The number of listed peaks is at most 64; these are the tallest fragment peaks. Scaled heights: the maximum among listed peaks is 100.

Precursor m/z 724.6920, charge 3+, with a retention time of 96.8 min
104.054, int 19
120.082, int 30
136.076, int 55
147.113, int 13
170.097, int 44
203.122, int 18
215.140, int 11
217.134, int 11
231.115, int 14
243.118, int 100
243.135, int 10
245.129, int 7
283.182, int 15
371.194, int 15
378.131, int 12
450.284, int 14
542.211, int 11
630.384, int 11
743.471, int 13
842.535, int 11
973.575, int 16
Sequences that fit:
#1 ELSDDFDDYVMVIEQIIK, probable
Modifications: none | Elemental formula: C97H150N20O34S | Monoisotopic mass: 2171.0344 Da | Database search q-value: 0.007 | Order not shown by the fragments: E1-L2, S3-V10, E14-I17
Fragment ions: 136.076 (immonium Y), 120.082 (immonium F), 104.054 (immonium M), 203.122 (internal VM-28), 973.575 (y8), 371.194 (internal IEQ), 231.115 (internal VM), 147.113 (y1), 743.471 (y6), 378.131 (internal DDF), 215.140 (a2), 630.384 (y5), 542.211 (b5-18), 842.535 (y7), 243.135 (b2)

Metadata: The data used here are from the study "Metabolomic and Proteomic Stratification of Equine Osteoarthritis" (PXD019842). The sample originates from Equus caballus. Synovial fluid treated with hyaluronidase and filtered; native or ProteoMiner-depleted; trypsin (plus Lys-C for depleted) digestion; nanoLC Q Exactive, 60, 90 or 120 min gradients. The enzyme used for digestion was trypsin. The instrument in this experiment was Q Exactive.